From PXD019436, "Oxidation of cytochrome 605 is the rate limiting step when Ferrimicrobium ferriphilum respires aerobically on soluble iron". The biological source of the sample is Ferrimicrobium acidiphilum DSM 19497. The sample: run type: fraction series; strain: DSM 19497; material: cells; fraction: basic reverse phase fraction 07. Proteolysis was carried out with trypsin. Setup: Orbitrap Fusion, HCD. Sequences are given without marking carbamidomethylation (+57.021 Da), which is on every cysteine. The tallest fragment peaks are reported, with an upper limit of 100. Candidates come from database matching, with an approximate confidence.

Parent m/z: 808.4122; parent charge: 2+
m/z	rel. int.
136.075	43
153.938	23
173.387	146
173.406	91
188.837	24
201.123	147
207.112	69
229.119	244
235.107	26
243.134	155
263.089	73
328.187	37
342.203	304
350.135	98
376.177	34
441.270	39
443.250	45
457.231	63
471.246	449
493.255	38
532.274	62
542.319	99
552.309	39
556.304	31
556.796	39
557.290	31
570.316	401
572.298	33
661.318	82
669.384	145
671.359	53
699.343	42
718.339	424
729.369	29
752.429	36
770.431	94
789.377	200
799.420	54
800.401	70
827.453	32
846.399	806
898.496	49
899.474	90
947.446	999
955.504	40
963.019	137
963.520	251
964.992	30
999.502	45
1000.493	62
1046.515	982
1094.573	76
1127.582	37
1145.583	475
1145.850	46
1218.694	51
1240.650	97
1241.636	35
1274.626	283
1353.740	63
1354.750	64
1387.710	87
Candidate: DILEVVTGAGERLDE
Confidence in the match: very strong
Molecular formula: C68H114N18O27
Theoretical neutral mass: 1614.8101 Da
Mass error: -0.1 ppm
Explained intensity: 79%
Bonds covered: 12 of 14
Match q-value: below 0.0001
Source protein: Malyl-CoA lyase (mcl1, A0A0D8FWP4)
Location: 84-98
Protein's organism: Ferrimicrobium acidiphilum
Neutral mass: 1614.810 Da
Termini: one end was not made by the enzyme
Peak assignments:
263.089	y2
376.177	y3
532.274	y4
661.318	y5
718.339	y6
789.377	y7
846.399	y8
947.446	y9
1046.515	y10
1145.583	y11
1274.626	y12
1387.710	y13
229.119	b2
342.203	b3
471.246	b4
570.316	b5
669.384	b6
770.431	b7
827.453	b8
898.496	b9
955.504	b10
1240.650	b12
1353.740	b13
1127.582	y11-H2O
552.309	b5-H2O
201.123	a2
443.250	a4
542.319	a5
243.134	internal LE
328.187	internal EVV
441.270	internal LEVV
1354.750	b13 M+1